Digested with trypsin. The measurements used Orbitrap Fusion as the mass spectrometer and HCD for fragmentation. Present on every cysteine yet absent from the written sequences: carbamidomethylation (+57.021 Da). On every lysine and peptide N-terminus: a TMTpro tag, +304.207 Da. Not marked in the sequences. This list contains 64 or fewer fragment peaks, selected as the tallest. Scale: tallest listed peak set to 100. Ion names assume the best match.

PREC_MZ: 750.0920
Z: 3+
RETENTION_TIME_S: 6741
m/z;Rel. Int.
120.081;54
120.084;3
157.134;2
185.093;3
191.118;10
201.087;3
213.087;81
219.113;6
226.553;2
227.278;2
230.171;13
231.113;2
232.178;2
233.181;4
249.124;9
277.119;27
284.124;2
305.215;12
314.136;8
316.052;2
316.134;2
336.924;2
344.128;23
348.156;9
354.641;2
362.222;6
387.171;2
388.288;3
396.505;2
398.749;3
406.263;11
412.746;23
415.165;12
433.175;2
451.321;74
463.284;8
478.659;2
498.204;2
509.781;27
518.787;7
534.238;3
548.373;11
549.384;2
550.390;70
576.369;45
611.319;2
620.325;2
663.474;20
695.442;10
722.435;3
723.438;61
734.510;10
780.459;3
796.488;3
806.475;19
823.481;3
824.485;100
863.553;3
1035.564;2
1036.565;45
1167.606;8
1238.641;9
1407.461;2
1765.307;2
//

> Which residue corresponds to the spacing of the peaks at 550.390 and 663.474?
The residue matching the gap of 113.084 is leucine or isoleucine (L/I), residue mass 113.084.

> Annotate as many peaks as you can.
| m/z | ion |
|---|---|
| 451.321 | y1 |
| 550.390 | y2 |
| 663.474 | y3 |
| 734.510 | y4 |
| 863.553 | y5 |
| 406.263 | b1 |
| 463.284 | b2 |
| 576.369 | b3 |
| 723.438 | b4 |
| 824.485 | b5 |
| 1036.565 | b7 |
| 1167.606 | b8 |
| 1238.641 | b9 |
| 806.475 | b5-H2O |
| 548.373 | a3 |
| 695.442 | a4 |
| 796.488 | a5 |
| 185.093 | internal PD-CO |
| 191.118 | internal AF-CO |
| 201.087 | internal EA |
| 213.087 | internal PD |
| 219.113 | internal AF |
| 231.113 | internal FT-H2O |
| 249.124 | internal FT |
| 277.119 | internal FE |
| 314.136 | internal TPD |
| 344.128 | internal PDM |
| 348.156 | internal AFE |
| 415.165 | internal PDMA |
| 120.081 | F immonium |
| 305.215 | cleaved tag |

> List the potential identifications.
#1 TGLFTPDMAFEAIVK - secure, 99%